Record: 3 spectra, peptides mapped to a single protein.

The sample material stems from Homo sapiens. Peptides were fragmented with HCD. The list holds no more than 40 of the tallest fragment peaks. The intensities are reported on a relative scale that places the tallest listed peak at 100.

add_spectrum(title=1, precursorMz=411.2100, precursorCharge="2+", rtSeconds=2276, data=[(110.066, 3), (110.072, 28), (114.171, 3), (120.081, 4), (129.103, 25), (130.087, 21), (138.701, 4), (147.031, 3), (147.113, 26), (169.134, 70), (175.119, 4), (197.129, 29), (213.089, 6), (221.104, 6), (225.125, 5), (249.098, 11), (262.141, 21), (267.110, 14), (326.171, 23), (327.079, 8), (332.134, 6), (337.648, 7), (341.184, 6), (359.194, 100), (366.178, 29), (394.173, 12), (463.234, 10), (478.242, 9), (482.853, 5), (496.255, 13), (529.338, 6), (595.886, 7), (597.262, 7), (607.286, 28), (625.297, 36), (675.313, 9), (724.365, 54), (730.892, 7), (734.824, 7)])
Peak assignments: 147.113 -> y1, 262.141 -> y2, 359.194 -> y3, 496.255 -> y4, 625.297 -> y5, 724.365 -> y6, 197.129 -> b2, 326.171 -> b3, 463.234 -> b4, 675.313 -> b6, 129.103 -> y1-H2O, 130.087 -> y1-NH3, 341.184 -> y3-H2O, 478.242 -> y4-H2O, 607.286 -> y5-H2O, 169.134 -> a2, 213.089 -> int. PD, 249.098 -> int. EH-H2O, 267.110 -> int. EH, 366.178 -> int. VEH, 110.072 -> imm. H
Assignment: PVEHPDK, good, 90%

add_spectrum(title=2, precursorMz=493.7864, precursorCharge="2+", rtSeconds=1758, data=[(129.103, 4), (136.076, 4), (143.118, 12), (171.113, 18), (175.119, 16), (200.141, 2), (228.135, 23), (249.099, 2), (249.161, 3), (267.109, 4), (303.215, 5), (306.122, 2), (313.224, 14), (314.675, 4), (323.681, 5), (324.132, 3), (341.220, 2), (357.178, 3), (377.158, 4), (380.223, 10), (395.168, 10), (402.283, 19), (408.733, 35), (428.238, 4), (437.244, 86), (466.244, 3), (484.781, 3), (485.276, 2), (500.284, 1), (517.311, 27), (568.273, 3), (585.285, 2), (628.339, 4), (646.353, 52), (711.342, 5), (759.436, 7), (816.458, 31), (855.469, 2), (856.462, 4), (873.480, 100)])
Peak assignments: 175.119 -> y1, 303.215 -> y2, 402.283 -> y3, 517.311 -> y4, 646.353 -> y5, 323.681 -> y5++, 759.436 -> y6, 380.223 -> y6++, 816.458 -> y7, 408.733 -> y7++, 873.480 -> y8, 437.244 -> y8++, 171.113 -> b2, 228.135 -> b3, 341.220 -> b4, 585.285 -> b6, 500.284 -> y4-NH3, 628.339 -> y5-H2O, 314.675 -> y5-H2O++, 855.469 -> y8-H2O, 856.462 -> y8-NH3, 428.238 -> y8-H2O++, 143.118 -> a2, 200.141 -> a3, 313.224 -> a4, 484.781 -> prec-H2O++, 485.276 -> prec-NH3++, 357.178 -> int. GGLE
Assignment: IGGLEDVKR, firm, 99%

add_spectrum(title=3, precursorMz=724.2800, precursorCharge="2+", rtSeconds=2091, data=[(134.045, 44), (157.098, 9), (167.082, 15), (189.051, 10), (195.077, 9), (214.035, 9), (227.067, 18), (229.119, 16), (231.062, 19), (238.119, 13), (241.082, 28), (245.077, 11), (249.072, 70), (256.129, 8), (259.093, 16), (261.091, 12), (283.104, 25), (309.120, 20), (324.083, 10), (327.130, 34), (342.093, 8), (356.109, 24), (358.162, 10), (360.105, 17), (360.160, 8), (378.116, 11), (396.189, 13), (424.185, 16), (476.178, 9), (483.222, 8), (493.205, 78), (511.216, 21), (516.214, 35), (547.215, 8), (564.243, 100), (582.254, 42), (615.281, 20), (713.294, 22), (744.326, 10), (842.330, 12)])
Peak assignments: 134.045 -> y1, 249.072 -> y2, 378.116 -> y3, 327.130 -> b3, 424.185 -> b4, 511.216 -> b5, 582.254 -> b6, 713.294 -> b7, 842.330 -> b8, 231.062 -> y2-H2O, 360.105 -> y3-H2O, 195.077 -> b2-H2O, 309.120 -> b3-H2O, 493.205 -> b5-H2O, 564.243 -> b6-H2O, 396.189 -> a4, 483.222 -> a5, 227.067 -> int. ED-H2O, 229.119 -> int. EV, 238.119 -> int. PSA-H2O, 241.082 -> int. EE-H2O, 245.077 -> int. ED, 256.129 -> int. PSA, 259.093 -> int. EE, 261.091 -> int. ME, 358.162 -> int. EVE, 360.160 -> int. MEV, 516.214 -> int. PSAME, 615.281 -> int. PSAMEV
Assignment: (pyro)-QTNPSAMEVEEDD, firm, 99%

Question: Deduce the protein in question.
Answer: Transitional endoplasmic reticulum ATPase (VCP, P55072).

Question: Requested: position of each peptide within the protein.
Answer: IGGLEDVKR (479-487), PVEHPDK (496-502), QTNPSAMEVEEDD (714-726).

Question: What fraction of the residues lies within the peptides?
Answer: The peptides include 29 of the 806 residues of the protein (4%).